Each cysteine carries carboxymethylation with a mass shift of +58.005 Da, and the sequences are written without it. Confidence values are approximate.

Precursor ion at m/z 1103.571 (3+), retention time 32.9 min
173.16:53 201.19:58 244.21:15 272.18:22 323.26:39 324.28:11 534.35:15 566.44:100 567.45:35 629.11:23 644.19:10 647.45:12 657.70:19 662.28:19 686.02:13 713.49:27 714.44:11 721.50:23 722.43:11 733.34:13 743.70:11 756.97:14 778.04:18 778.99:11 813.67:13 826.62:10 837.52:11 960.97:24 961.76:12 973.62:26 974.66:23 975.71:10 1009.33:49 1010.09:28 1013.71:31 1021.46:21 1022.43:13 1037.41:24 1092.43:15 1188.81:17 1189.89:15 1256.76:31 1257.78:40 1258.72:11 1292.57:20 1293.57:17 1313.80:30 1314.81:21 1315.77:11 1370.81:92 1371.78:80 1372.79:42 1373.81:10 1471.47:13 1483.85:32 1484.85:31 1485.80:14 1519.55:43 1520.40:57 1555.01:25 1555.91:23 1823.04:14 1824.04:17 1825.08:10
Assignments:
173.16  a2+
201.19  b2+
244.21  y2+
272.18  b3+
566.44  y5+
567.45  y5+ isotope
629.11  y11++
657.70  y12++
686.02  y13++
713.49  y6+
714.44  y6+ isotope
826.62  y7+
960.97  b18-H2O++ or y18++
973.62  y8+
1009.33  y19++
1188.81  y22++
1256.76  y11+
1292.57  b12+
1293.57  b12+ isotope
1313.80  y12+
1314.81  y12+ isotope
1370.81  y13+
1371.78  y13+ isotope
1483.85  y14+
1484.85  y14+ isotope
1519.55  y28++
1555.01  y29++
1823.04  y17+
1824.04  y17+ isotope
Possible peptides:
1. TVAPSTCSKPTCPPPELLGGPSVFIFPPKPK (99%)
PTMs: only the fixed ones
Matched intensity: 59%
Cleavages seen: 14 of 30
Neutral mass: 3307.691 Da

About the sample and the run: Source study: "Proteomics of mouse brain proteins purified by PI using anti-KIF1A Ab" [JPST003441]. Species: Mus musculus. Sample conditions: material: brain; treatment: pull-down with anti-KIF1A antibody. Proteins were proteolysed with trypsin. MS instrument: Orbitrap Fusion Lumos | fragmentation: HCD. Low-resolution MS/MS; allow 0.5 m/z on fragment masses.